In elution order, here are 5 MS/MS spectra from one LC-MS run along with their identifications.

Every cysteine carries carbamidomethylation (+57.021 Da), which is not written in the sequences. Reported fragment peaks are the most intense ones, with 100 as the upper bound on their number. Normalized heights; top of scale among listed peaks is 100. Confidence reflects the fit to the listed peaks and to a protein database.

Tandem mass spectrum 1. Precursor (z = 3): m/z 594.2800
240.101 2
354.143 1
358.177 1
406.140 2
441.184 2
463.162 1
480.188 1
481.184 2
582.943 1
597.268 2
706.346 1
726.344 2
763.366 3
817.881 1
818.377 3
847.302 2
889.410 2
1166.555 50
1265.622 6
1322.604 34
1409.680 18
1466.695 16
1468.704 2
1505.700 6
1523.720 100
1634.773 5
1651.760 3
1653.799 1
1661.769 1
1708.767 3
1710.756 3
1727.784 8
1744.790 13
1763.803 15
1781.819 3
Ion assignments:
1166.555: y9
1265.622: y10
1409.680: y12
1466.695: y13
1523.720: y14
1505.700: y14-H2O
817.881: y15-NH3++
240.101: b2-H2O
354.143: b4-H2O
597.268: b7-H2O
1322.604: b13-H2O
726.344: internal-PLDRDE
Proposed sequence: EQGGSGVPLDRDEYMK, probability 0.90
PTMs: none
Cleavages seen: 5 of 15

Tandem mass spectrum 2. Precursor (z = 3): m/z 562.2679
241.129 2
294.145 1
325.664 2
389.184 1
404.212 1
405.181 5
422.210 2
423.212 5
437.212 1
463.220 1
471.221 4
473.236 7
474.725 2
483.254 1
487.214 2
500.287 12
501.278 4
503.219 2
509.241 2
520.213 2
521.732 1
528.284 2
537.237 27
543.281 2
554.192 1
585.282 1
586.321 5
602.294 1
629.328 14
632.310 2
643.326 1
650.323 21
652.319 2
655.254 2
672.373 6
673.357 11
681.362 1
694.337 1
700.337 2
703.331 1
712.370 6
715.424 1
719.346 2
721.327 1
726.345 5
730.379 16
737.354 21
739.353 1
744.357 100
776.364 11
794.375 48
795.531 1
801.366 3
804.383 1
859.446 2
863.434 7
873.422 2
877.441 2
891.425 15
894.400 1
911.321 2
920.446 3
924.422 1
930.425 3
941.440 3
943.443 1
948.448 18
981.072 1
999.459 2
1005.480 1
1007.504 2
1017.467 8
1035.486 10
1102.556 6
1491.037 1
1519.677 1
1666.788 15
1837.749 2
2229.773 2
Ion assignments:
422.210: y3
537.237: y4
650.323: y5
325.664: y5++
737.354: y6
794.375: y7
941.440: y8
471.221: y8++
500.287: b4
629.328: b5
744.357: b6
891.425: b7
948.448: b8
474.725: b8++
1035.486: b9
405.181: y3-NH3
473.236: y4-CH4SO
520.213: y4-NH3
586.321: y5-CH4SO
632.310: y5-H2O
673.357: y6-CH4SO
719.346: y6-H2O
730.379: y7-CH4SO
776.364: y7-H2O
877.441: y8-CH4SO
924.422: y8-NH3
241.129: b2-NH3
483.254: b4-NH3
726.345: b6-H2O
873.422: b7-H2O
437.212: b7-H2O++
1017.467: b9-H2O
509.241: b9-H2O++
863.434: a7
920.446: a8
528.284: internal-RIEE
Proposed sequence: TRIEEDFGSLDQM(+15.99)K, probability 0.99
PTMs: oxidation on M13
Cleavages seen: 8 of 13

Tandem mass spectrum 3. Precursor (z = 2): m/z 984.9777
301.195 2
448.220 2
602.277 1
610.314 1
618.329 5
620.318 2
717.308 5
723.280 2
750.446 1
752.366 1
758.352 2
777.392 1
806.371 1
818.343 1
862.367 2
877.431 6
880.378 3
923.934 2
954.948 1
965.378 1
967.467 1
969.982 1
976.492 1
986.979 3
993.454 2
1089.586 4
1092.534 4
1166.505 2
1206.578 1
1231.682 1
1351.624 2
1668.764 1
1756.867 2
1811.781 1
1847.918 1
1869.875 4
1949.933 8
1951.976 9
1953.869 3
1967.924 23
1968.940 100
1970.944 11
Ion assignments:
448.220: y4
618.329: y6
877.431: y8
976.492: y9
1089.586: y10
1869.875: y17
602.277: b6
717.308: b7
880.378: b8
993.454: b9
1092.534: b10
1351.624: b12
1668.764: b15
862.367: b8-H2O
1968.940: prec
Proposed sequence: VSGETQDYLVCVAVM(+15.99)PGK, probability 0.99
PTMs: oxidation on M15
Cleavages seen: 9 of 17

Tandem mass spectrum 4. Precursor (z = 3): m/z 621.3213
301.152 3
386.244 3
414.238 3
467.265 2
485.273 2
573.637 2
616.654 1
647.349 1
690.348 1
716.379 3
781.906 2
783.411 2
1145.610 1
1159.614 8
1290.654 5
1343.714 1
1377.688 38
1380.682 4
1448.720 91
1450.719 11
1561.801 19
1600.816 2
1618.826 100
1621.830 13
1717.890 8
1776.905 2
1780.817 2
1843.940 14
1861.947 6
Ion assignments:
716.379: y6
1159.614: y10
1290.654: y11
1377.688: y12
1448.720: y13
1561.801: y14
1618.826: y15
1717.890: y16
301.152: b4
414.238: b5
485.273: b6
1600.816: y15-H2O
467.265: b6-H2O
386.244: a5
1861.947: prec
Proposed sequence: SGVGIASMGVMRPELAMR, probability 0.90
PTMs: none
Cleavages seen: 8 of 17

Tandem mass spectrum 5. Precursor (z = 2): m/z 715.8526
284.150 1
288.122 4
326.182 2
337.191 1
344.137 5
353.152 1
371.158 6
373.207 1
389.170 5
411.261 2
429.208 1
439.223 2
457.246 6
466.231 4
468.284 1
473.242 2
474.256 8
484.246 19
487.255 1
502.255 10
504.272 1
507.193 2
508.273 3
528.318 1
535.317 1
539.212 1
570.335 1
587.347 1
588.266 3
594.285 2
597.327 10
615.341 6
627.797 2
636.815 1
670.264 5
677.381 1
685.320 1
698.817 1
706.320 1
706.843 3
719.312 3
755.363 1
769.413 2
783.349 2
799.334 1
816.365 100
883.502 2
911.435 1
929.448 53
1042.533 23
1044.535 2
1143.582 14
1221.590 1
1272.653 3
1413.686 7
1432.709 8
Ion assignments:
473.242: y3
588.266: y4
719.312: y5
816.365: y6
929.448: y7
1042.533: y8
1143.582: y9
636.815: y10++
288.122: b3
389.170: b4
502.255: b5
615.341: b6
799.334: y6-NH3
911.435: y7-H2O
371.158: b4-H2O
484.246: b5-H2O
597.327: b6-H2O
474.256: a5
587.347: a6
706.843: prec-H2O++
507.193: internal-PMDY
Proposed sequence: SAETLLPMDYYK, probability 0.99
PTMs: none
Cleavages seen: 8 of 11

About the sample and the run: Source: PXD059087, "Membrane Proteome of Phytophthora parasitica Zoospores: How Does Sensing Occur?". Species sampled: Phytophthora nicotianae. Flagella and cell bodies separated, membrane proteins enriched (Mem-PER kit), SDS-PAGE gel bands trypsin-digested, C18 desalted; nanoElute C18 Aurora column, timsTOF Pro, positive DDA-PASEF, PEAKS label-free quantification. Conditions of this sample: material: zoospore flagella membrane fraction; time: zoospore stage; medium: V8 liquid medium, then 2% water agar for 7 days, zoospores released in water; extract: membrane-enriched (Mem-PER), SDS-PAGE gel band in-gel tryptic digest. The proteins were cleaved with trypsin. Data acquired on timsTOF Pro.